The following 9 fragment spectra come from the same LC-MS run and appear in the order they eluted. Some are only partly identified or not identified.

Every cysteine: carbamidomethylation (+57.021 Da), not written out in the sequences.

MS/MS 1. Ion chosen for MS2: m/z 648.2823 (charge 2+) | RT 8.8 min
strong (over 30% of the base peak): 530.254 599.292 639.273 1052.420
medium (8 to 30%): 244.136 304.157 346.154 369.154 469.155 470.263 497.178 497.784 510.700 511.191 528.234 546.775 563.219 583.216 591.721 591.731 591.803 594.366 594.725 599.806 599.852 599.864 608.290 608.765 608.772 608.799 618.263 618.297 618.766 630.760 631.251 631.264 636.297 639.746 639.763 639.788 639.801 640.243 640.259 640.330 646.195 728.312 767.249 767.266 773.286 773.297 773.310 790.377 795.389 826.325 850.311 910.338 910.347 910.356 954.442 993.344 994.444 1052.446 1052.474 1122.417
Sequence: SRPEPSYHS[+79.9663]R, uncertain; or SRPEPS[+79.9663]YHSR, uncertain; or SRPEPSY[+79.9663]HSR, outside chance
Localization is not certain.
Source protein: Protein Smaug homolog 2 (SAMD4B, Q5PRF9); Protein positions: 160-169
Explained peaks, taking the likeliest candidate:
244.136: b2
599.292: p-98^2
639.273: p-18^2
639.763: p-17^2
826.325: y6
954.442: b8
1052.420: y8

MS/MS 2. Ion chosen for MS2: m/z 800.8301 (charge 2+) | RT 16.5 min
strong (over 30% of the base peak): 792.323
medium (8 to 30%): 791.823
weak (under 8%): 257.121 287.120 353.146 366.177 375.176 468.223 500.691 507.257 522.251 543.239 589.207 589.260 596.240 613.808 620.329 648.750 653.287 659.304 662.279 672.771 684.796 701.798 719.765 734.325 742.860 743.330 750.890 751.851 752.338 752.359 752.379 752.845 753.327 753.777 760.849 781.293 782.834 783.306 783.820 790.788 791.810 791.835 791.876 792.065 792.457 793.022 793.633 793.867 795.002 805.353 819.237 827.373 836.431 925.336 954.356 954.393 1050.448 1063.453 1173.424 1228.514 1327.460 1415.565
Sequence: QGAPGQHSGFEY[+79.9663]SR, uncertain; or QGAPGQHSGFEYS[+79.9663]R, outside chance; or QGAPGQHS[+79.9663]GFEYSR, outside chance
Localization is not certain.
Source protein: Cystathionine gamma-lyase (CTH, P32929); Protein positions: 49-62
Explained peaks, taking the likeliest candidate:
257.121: b3
672.771: y11^2
751.851: p-98^2
752.359: p-98^2 13C
781.293: y5
791.823: p-18^2
792.323: p-17^2
925.336: y7
1173.424: y9-17
1415.565: y12

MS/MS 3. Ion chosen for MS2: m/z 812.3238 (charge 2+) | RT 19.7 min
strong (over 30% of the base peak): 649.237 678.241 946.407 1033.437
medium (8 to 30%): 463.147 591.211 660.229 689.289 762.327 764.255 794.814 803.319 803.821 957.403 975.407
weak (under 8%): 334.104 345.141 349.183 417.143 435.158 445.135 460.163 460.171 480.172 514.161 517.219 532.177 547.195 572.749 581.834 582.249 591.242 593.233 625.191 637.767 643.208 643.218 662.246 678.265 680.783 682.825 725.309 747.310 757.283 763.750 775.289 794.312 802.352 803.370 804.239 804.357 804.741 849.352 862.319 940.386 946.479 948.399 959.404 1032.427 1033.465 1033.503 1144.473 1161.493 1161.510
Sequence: MDSEQSPSIGY[+79.9663]SSR, secure
Precursor mass error: +2.9 ppm; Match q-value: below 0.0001; Source protein: Endoribonuclease Dicer (DICER1, Q9UPY3); Protein positions: 1275-1288
Explained peaks:
334.104: b3
345.141: SEQ internal
349.183: y3
435.158: a4
445.135: b4-18
460.171: DSEQ internal
463.147: b4
517.219: y9^2
591.211: b5
649.237: y5
660.229: b6-18
678.241: b6
680.783: y12-17^2
689.289: y12^2
757.283: b7-18
762.327: y6
775.289: b7
803.319: p-18^2
803.821: p-17^2
849.352: y7
862.319: b8
946.407: y8
957.403: b9-18
975.407: b9
1032.427: b10
1033.437: y9
1144.473: y10-17
1161.493: y10

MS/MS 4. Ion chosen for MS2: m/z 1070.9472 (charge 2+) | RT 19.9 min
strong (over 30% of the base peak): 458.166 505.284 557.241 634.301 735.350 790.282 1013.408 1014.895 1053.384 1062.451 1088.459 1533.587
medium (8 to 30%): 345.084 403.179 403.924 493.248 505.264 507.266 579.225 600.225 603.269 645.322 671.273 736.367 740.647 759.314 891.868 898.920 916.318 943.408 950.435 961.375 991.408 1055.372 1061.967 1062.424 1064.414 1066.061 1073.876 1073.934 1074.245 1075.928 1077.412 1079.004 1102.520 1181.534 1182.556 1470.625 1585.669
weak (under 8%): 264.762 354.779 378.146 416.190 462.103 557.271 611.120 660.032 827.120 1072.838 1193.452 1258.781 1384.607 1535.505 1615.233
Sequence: TY[+79.9663]LVNSSDSGSSQTESPSSK, probable
Precursor mass error: -2.2 ppm; Source protein: KATNB1-like protein 1 (KATNBL1, Q9H079); Protein positions: 120-139
Explained peaks:
345.084: b2
458.166: b3
505.264: y5
557.241: b4
634.301: y6
671.273: b5
735.350: y7
898.920: y18^2
950.435: y9
1062.424: p-17^2
1181.534: y12
1470.625: y15

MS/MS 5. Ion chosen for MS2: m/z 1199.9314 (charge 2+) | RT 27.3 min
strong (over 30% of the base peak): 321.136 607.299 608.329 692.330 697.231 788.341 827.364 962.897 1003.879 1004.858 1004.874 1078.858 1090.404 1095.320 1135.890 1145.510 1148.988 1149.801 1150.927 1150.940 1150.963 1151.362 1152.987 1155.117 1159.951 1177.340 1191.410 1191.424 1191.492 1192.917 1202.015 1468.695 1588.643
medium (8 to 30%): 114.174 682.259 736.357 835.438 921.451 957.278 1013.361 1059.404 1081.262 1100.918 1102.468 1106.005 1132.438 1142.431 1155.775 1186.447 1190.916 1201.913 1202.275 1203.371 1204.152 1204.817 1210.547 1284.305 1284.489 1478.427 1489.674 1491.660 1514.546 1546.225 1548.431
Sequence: YGGDSDHPS[+79.9663]DGET[+79.9663]SVQPMMTK, uncertain; or YGGDS[+79.9663]DHPSDGET[+79.9663]SVQPMMTK, outside chance; or YGGDSDHPS[+79.9663]DGETS[+79.9663]VQPMMTK, outside chance; or YGGDS[+79.9663]DHPSDGETS[+79.9663]VQPMMTK, outside chance
Localization is not certain.
Source protein: Microprocessor complex subunit DGCR8 (DGCR8, Q8WYQ5); Protein positions: 267-287
Explained peaks, taking the likeliest candidate:
607.299: y5
921.451: y8
1003.879: y17^2
1013.361: b10-98
1102.468: y9
1150.940: p-98^2
1190.916: p-18^2
1191.424: p-17^2
1478.427: b13

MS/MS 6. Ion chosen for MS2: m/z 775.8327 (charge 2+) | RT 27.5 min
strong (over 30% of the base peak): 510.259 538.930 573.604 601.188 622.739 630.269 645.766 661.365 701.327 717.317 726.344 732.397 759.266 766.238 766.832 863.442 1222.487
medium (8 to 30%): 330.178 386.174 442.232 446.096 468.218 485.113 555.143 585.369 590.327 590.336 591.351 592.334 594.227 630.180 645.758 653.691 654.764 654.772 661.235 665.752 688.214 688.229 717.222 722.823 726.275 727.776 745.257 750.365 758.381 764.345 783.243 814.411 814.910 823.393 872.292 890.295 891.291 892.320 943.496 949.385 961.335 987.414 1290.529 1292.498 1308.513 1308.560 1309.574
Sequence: LESDY[+79.9663]MAASSQLR, probable
Precursor mass error: +1.6 ppm; Source protein: Structural maintenance of chromosomes protein 5 (SMC5, Q8IY18); Protein positions: 784-796
Explained peaks:
446.096: SDY[+79.9663] internal
590.327: y5
645.766: y11-18^2
654.772: y11^2
661.365: y6
688.229: b5
732.397: y7
766.832: p-18^2
863.442: y8
872.292: b7-18
890.295: b7
961.335: b8
1290.529: y11-18
1308.513: y11

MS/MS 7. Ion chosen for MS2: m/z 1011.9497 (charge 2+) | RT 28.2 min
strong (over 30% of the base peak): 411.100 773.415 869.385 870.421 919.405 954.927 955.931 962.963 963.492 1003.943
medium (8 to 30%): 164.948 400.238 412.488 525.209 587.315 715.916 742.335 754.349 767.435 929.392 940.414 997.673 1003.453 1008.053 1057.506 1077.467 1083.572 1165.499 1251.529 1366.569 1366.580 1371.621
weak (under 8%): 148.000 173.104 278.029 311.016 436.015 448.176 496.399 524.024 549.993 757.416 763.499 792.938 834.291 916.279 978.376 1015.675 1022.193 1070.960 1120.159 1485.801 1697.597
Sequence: NATLAWDSSHSSIQNS[+79.9663]PK, favoured; or NATLAWDSSHS[+79.9663]SIQNSPK, outside chance
Localization is not certain.
Source protein: ATP-binding cassette sub-family C member 5 (ABCC5, O15440); Protein positions: 494-511
Explained peaks, taking the likeliest candidate:
525.209: y4
754.349: b7-18
870.421: y16-98^2
919.405: y16^2
929.392: b9-17
940.414: y8
954.927: y17^2
962.963: p-98^2
1003.453: p-17^2
1077.467: y9
1251.529: y11
1366.569: y12

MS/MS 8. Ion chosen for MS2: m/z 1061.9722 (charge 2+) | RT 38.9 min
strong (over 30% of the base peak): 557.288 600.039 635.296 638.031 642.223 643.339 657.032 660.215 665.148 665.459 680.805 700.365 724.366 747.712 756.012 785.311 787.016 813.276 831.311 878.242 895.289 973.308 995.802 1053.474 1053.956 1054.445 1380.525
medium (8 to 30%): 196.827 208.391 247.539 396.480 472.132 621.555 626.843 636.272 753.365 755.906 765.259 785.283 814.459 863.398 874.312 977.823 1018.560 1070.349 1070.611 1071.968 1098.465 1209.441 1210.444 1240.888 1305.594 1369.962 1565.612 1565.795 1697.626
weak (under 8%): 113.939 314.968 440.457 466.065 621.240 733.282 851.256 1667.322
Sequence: YNNSTGISY[+79.9663]ETLGPEELR, uncertain; or Y[+79.9663]NNSTGISYETLGPEELR, outside chance
Localization is not certain.
Explained peaks, taking the likeliest candidate:
643.339: y5
700.365: y6
1053.474: p-17^2
1209.441: b10
1210.444: b10 13C

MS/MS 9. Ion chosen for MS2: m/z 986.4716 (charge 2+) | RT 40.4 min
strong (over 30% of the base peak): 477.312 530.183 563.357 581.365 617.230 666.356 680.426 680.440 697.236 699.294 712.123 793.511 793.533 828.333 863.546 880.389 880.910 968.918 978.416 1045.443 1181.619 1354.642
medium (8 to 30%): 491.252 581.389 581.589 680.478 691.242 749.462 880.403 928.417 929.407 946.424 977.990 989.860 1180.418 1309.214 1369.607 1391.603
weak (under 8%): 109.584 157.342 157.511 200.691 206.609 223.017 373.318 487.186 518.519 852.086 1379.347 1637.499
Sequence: VLPASLVISDDY[+79.9663]QTENK, favoured; or VLPASLVIS[+79.9663]DDYQTENK, outside chance
Localization is not certain.
Source protein: TELO2-interacting protein 2 (TTI2, Q6NXR4); Protein positions: 248-264
Explained peaks, taking the likeliest candidate:
491.252: y4
563.357: b6-18
581.365: b6
680.440: b7
793.511: b8
880.389: y15^2
928.417: y16-17^2

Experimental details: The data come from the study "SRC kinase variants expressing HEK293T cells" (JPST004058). Material from Homo sapiens was analysed. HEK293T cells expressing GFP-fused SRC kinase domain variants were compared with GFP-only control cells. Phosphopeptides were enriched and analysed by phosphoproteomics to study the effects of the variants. Sample details: strain: HEK293T; material: cell lysate; extract: TiO2 phosphopeptide enrichment. Proteins were digested with trypsin.